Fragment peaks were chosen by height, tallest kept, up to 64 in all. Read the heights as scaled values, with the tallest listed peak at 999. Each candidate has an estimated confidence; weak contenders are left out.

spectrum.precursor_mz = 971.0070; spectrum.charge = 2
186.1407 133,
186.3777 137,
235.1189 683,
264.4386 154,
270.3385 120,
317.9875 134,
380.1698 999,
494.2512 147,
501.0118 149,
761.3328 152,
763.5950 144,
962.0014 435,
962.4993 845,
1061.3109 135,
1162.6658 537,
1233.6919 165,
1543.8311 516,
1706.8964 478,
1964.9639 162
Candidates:
#1 HPYFYAPELLFFAK(ac)R (confidence 0.35)
#2 something unlisted (confidence 0.65)
Neutral mass: 1939.999 Da
Peak identities:
b2 235.1189
b3-H2O 380.1698
precursor-H2O^2 962.0014
precursor-NH3^2 962.4993
y9 1162.6658
y10 1233.6919
y12 1543.8311
y13 1706.8964

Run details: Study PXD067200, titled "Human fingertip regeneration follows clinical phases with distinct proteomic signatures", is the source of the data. The material is from Homo sapiens. Sample details: material: wound fluid; clinical group: fingertip amputation wound; treatment: silicone finger cap. The sample was digested using trypsin. Source instrument: Q Exactive HF.